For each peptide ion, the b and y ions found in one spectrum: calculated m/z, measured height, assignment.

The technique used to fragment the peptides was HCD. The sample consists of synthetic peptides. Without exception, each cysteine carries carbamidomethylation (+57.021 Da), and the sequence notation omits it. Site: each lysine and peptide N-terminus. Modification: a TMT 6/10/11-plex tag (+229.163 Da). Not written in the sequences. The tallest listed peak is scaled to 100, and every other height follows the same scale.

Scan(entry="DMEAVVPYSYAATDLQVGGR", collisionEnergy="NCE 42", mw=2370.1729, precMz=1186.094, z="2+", peaks=[(175.119, 10.00, "y1"), (232.140, 2.00, "y2"), (289.162, 8.00, "y3"), (345.197, 47.00, "b1"), (388.230, 7.00, "y4"), (476.238, 20.00, "b2"), (516.289, 4.00, "y5"), (605.280, 89.99, "b3"), (629.373, 49.00, "y6"), (676.317, 100.00, "b4"), (744.400, 3.00, "y7"), (775.386, 45.00, "b5"), (845.448, 2.00, "y8"), (874.454, 16.00, "b6"), (916.485, 3.00, "y9"), (987.522, 2.00, "y10"), (1150.585, 2.00, "y11"), (1237.617, 2.00, "y12"), (1400.680, 1.00, "y13"), (1497.733, 7.00, "y14"), (1596.802, 1.00, "y15")])

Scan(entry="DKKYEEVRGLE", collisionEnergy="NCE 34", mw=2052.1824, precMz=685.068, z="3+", peaks=[(148.060, 19.76, "y1"), (261.145, 4.94, "y2"), (345.197, 55.55, "b1"), (351.731, 8.64, "b2++"), (474.267, 9.88, "y4"), (530.360, 12.34, "b3++"), (573.336, 100.00, "y5"), (611.892, 8.64, "b4++"), (676.413, 49.37, "b5++"), (702.378, 22.23, "y6"), (740.934, 74.08, "b6++"), (790.469, 20.99, "b7++"), (831.421, 4.94, "y7"), (855.004, 40.75, "y10++"), (994.484, 11.11, "y8")])

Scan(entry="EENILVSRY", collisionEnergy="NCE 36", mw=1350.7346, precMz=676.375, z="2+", peaks=[(182.081, 3.70, "y1"), (338.182, 4.94, "y2"), (359.213, 19.75, "b1"), (425.214, 7.41, "y3"), (488.255, 18.52, "b2"), (524.283, 8.64, "y4"), (585.838, 37.04, "b8++"), (602.298, 69.14, "b3"), (637.367, 13.57, "y5"), (715.382, 100.00, "b4"), (750.451, 8.64, "y6"), (828.466, 77.78, "b5"), (864.494, 19.75, "y7"), (927.535, 27.15, "b6"), (993.536, 24.69, "y8"), (1014.567, 11.11, "b7")])

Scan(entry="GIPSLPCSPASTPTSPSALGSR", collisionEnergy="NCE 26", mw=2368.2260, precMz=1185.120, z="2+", peaks=[(175.119, 3.00, "y1"), (262.151, 1.00, "y2"), (287.192, 8.00, "b1"), (319.172, 6.00, "y3"), (400.276, 100.00, "b2"), (432.257, 2.00, "y4"), (497.328, 2.00, "b3"), (584.361, 12.00, "b4"), (687.378, 12.00, "y7"), (697.445, 77.00, "b5"), (774.410, 4.00, "y8"), (836.902, 12.00, "y17++"), (893.444, 3.00, "y18++"), (954.528, 4.00, "b7"), (972.511, 18.99, "y10"), (985.486, 32.01, "y20++"), (1041.560, 9.00, "b8"), (1042.028, 4.00, "y21++"), (1073.559, 5.00, "y11"), (1160.591, 4.00, "y12"), (1209.650, 3.00, "b10"), (1231.628, 1.00, "y13"), (1296.682, 3.00, "b11"), (1328.680, 10.00, "y14"), (1397.730, 7.00, "b12"), (1415.713, 3.00, "y15"), (1595.830, 1.00, "b14"), (1672.796, 21.00, "y17"), (1682.862, 1.00, "b15"), (1785.880, 1.00, "y18"), (1969.965, 6.00, "y20")])

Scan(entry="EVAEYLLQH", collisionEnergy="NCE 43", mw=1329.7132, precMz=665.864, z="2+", peaks=[(156.077, 50.98, "y1"), (284.135, 1.00, "y2"), (359.213, 26.00, "b1"), (458.281, 23.00, "b2"), (529.318, 29.00, "b3"), (658.361, 100.00, "b4"), (821.424, 52.98, "b5"), (934.508, 14.00, "b6"), (1047.592, 2.00, "b7")])

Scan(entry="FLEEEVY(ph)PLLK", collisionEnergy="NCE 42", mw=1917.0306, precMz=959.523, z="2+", peaks=[(376.276, 100.00, "y1"), (377.239, 83.98, "b1"), (489.360, 50.98, "y2"), (490.323, 31.01, "b2"), (602.444, 6.00, "y3"), (619.365, 54.00, "b3"), (699.497, 62.99, "y4"), (748.408, 41.99, "b4"), (877.450, 79.00, "b5"), (976.519, 34.01, "b6"), (1219.549, 8.00, "b7")])

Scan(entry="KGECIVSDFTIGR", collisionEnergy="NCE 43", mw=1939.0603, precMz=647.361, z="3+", peaks=[(175.119, 66.02, "y1"), (232.140, 18.99, "y2"), (294.218, 8.00, "b1++"), (322.728, 7.00, "b2++"), (345.224, 13.00, "y3"), (387.250, 54.98, "b3++"), (446.272, 14.00, "y4"), (467.265, 97.02, "b4++"), (523.807, 49.00, "b5++"), (573.341, 27.00, "b6++"), (587.428, 6.00, "b1"), (593.341, 100.00, "y5"), (616.857, 10.00, "b7++"), (644.450, 1.00, "b2"), (674.371, 85.01, "b8++"), (708.367, 10.00, "y6"), (747.905, 7.00, "b9++"), (773.492, 6.00, "b3"), (795.400, 27.00, "y7"), (798.429, 3.00, "b10++"), (883.482, 3.00, "b12++"), (894.468, 20.00, "y8"), (933.523, 5.00, "b4"), (1007.552, 6.00, "y9"), (1046.607, 3.00, "b5"), (1145.675, 2.00, "b6"), (1167.583, 6.00, "y10"), (1296.625, 1.00, "y11"), (1347.734, 3.00, "b8"), (1353.647, 7.00, "y12")])

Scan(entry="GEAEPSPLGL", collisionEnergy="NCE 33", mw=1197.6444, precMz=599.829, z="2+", peaks=[(132.102, 5.00, "y1"), (189.123, 11.00, "y2"), (302.207, 5.00, "y3"), (399.260, 45.00, "y4"), (416.234, 6.00, "b2"), (486.292, 2.00, "y5"), (487.271, 14.00, "b3"), (583.345, 6.00, "y6"), (616.314, 81.01, "b4"), (713.367, 8.00, "b5"), (800.399, 100.00, "b6"), (1010.536, 7.00, "b8"), (1067.557, 5.00, "b9")])